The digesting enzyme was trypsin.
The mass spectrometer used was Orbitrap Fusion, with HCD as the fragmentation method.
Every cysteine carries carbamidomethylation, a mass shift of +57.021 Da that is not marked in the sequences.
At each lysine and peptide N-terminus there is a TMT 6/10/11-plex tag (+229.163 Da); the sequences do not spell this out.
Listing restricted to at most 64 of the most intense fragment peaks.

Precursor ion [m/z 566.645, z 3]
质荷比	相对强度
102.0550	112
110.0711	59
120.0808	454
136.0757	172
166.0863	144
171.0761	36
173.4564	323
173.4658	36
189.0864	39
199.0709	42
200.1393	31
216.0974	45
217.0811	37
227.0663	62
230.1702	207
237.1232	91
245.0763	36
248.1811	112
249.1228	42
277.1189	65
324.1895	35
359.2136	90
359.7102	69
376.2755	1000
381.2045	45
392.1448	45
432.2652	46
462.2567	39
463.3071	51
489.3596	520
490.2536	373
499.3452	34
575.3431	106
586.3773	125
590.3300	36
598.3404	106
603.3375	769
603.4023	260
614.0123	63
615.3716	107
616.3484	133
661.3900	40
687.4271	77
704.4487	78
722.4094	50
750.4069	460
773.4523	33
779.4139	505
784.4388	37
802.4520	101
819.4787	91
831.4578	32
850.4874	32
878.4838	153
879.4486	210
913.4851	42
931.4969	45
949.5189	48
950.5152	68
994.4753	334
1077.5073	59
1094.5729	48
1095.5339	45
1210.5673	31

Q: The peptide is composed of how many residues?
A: 10 residues in total.

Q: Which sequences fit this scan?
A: EMIFEDTNLK (99%)

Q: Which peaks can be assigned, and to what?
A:
- imm E, 102.06
- imm F, 120.08
- int(DT-CO), 189.09
- int(DT-H2O), 199.07
- int(TN), 216.10
- int(DT), 217.08
- int(ED-H2O), 227.07
- cleaved tag, 230.17
- int(ED), 245.08
- int(FE-CO), 249.12
- int(FE), 277.12
- b1, 359.21
- y1, 376.28
- int(FED), 392.14
- a2, 462.26
- y2, 489.36
- b2, 490.25
- a3, 575.34
- y3-NH3, 586.38
- b3, 603.34
- y3, 603.40
- y4-NH3, 687.43
- y4, 704.45
- a4, 722.41
- b4, 750.41
- y5-NH3, 802.45
- y5, 819.48
- b5, 879.45
- y6-NH3, 931.50
- b6, 994.48
- b7-H2O, 1077.51

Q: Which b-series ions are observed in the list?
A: b1, b2, b3, b4, b5 and b6.

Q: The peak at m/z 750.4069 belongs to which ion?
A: m/z 750.4069, ion b4, the first 4 residues (EMIF), charge 1+.

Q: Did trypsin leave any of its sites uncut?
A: It has none.

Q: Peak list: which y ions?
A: y1, y2, y3, y4 and y5.